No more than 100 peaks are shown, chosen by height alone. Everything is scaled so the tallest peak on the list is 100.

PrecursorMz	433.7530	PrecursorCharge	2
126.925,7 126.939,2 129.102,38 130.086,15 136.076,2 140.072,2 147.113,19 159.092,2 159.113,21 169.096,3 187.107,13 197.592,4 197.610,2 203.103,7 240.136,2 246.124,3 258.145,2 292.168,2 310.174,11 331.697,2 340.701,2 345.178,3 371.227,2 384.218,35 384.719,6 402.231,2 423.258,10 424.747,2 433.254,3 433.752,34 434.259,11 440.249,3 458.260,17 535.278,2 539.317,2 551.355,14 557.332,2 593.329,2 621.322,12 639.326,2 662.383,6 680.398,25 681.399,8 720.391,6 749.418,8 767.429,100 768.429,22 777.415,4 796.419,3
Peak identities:
y(1) +K 147.113
y(2) +Y 310.174
y(3) +L 423.258
y(4) +K 551.355
y(5) +E 680.398
y(5)(2+) 340.701
y(6) +S 767.429
y(6)(2+) 384.218
b(2) +VS 187.107
b(5) +EKL 557.332
b(6) +Y 720.391
y(1)-18 129.102
y(1)-17 130.086
y(5)-18 662.383
y(5)-18(2+) 331.697
y(6)-18 749.418
b(2)-18 169.096
b(5)-18 539.317
a(2) 159.113
p-18(2+) 424.747
p(2+) 433.752
internal EK-18 240.136
internal EK 258.145
internal SEK 345.178
internal EKL 371.227
internal SEKL 458.260
Y immonium 136.076
y(6)(2+) isotope 384.719
y(5) isotope 681.399
y(6) isotope 768.429
Possible peptides:
* VSEKLYK | confident, 99%
Chemical formula: C40H67N9O12 | Monoisotopic mass: 865.4909 Da | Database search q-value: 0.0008 | Order taken from the database: none

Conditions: The digest was prepared with trypsin. These are HCD spectra.